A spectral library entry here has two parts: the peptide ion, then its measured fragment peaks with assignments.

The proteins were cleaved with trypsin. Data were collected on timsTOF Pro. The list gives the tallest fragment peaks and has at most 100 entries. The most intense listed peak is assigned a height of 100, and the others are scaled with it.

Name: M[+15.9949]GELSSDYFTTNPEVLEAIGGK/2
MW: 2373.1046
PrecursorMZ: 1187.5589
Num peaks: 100
275.172 36
374.242 56 y4
419.201 15
428.288 41
445.274 31 y5
445.285 21
447.192 65 b4
447.204 11
470.304 21
475.202 15
516.211 35 b5-H2O
520.164 32
534.209 15
534.224 66 b5
574.319 73 y6
589.251 21
603.247 29 b6-H2O
606.243 40
621.264 31 b6
631.370 19
687.404 44 y7
688.423 32
689.410 40
718.263 15 b7-H2O
736.274 67 b7
751.288 19
770.256 27
786.503 44
786.539 26
787.283 10
787.478 27
802.410 10
817.336 35
819.922 30 y15^2+
899.338 54
899.352 34 b8
926.999 23
934.330 23
943.436 40
947.327 31
947.380 29
954.435 15
955.367 16
960.962 45
1012.517 28 y19-NH3^2+
1012.573 31 y10
1013.542 100
1013.562 26
1013.995 15
1014.579 15
1014.951 16
1015.555 10
1025.164 20
1034.463 16
1037.203 33
1040.498 32
1046.408 18 b9
1047.415 22 b9 isotope
1082.634 27
1086.026 21
1087.010 27
1103.491 18
1104.551 15
1126.603 15 y11
1126.628 47
1127.603 47
1127.982 18
1138.038 29
1142.045 34
1146.539 23
1147.444 34
1147.468 35 b10
1149.446 32
1155.555 17 prec-CH4SO^2+
1155.579 34
1156.554 31
1158.543 35
1169.561 44
1170.523 32
1177.555 21
1178.542 42
1178.563 61 prec-H2O^2+
1179.008 28
1180.034 35
1180.555 43
1183.553 16
1185.663 27
1189.322 25
1190.548 33
1190.608 19
1190.624 16
1193.532 15
1227.625 28
1232.494 19
1232.594 20
1248.509 15 b11
1249.519 17 b11 isotope
1364.533 42
1444.578 15
1451.648 25
Confidence: very high

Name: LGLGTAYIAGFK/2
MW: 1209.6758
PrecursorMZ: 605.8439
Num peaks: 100
244.170 2
252.133 2
272.161 2 internal-LGT
284.199 7 b3
298.183 3
308.160 2
311.174 5
313.228 2
329.181 5 internal-GLGT
340.226 3
343.203 3
351.206 10 y3
380.164 2
400.233 2
400.757 2
401.229 2
402.305 2
408.199 2
414.267 3
422.241 16 y4
424.256 6 b5-H2O
427.237 2
433.749 2
435.735 5 y8^2+
442.266 2 b5
455.248 13 y9-H2O^2+
458.280 2
475.275 3
495.291 6 b6-H2O
500.598 3
502.328 3
506.275 3
511.789 21 y10-H2O^2+
512.778 2
520.791 12 y10^2+
535.326 15 y5
537.032 3
537.354 2
539.301 2
540.301 13 y11-H2O^2+
548.308 3
548.806 3
548.819 2
549.299 2 y11^2+
549.367 2
553.816 2
557.805 2
559.290 2
566.289 2
571.389 3
579.315 2
579.341 2
583.807 2
585.407 2
586.581 3
587.839 3
596.335 3
596.838 41 prec-H2O^2+
602.297 2
608.992 4
617.344 3
633.866 2
634.312 3
648.447 2
648.737 2
651.315 3
659.363 2
663.398 3
670.665 3
676.365 3 b7
688.477 3
695.034 2
698.385 36 y6
728.469 2
735.370 4
739.899 2
746.096 2
752.414 2
761.452 3
769.424 35 y7
772.421 3
772.443 4
774.410 2
779.422 5
802.942 2
807.439 2
842.455 2
870.472 18 y8
870.501 4
876.464 3
893.503 4
893.548 3
909.487 5 y9-H2O
919.485 3
927.492 100 y9
944.441 2
1040.577 17 y10
1042.594 2
1079.592 3 y11-H2O
1097.595 25 y11
Confidence: very high

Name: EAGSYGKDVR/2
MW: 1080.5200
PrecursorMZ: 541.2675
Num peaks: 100
246.188 4
268.105 5
274.189 33 y2
309.125 4
327.139 6
351.680 5
369.201 4 y6^2+
369.702 6
370.198 5
370.225 5
371.192 5
372.179 5
388.191 5
389.216 5 y3
391.232 5
394.717 4
400.701 4
412.211 4
413.264 4
423.227 4
426.700 7
429.217 6
441.225 29 y8^2+
444.708 5
450.866 6
462.190 8
465.748 5
471.696 4
471.730 4
473.723 5
476.140 5
476.745 10 y9^2+
477.758 8
479.247 5
479.738 4
480.192 8
480.718 5
484.178 7
484.731 5
487.239 4
488.729 7
489.222 4
489.672 5
489.749 4
491.723 5
492.231 8
498.742 5
499.793 8
500.743 5
503.739 4
508.210 5 b5
508.726 4
511.220 4
511.241 5
513.705 7
514.235 8
514.259 6
519.227 4
519.256 34
519.775 5
523.257 11
523.726 8
523.756 33
525.159 4
531.784 8
532.262 100 prec-H2O^2+
532.283 14
532.306 7
532.747 13 prec-NH3^2+
532.899 4
533.729 18
533.786 6
537.050 4
539.260 4
542.891 6
558.305 6
574.330 57 y5
605.208 6
608.261 4
622.229 4
633.373 4
639.303 4
679.305 6
679.318 4
679.837 5
680.299 4
737.371 11
737.397 24 y6
753.350 7
773.322 4
790.332 26 b8-H2O
808.347 54 b8
824.433 7 y7
836.371 4
839.477 4
841.376 5
881.447 33 y8
898.433 4
925.441 4
955.475 4
Confidence: very high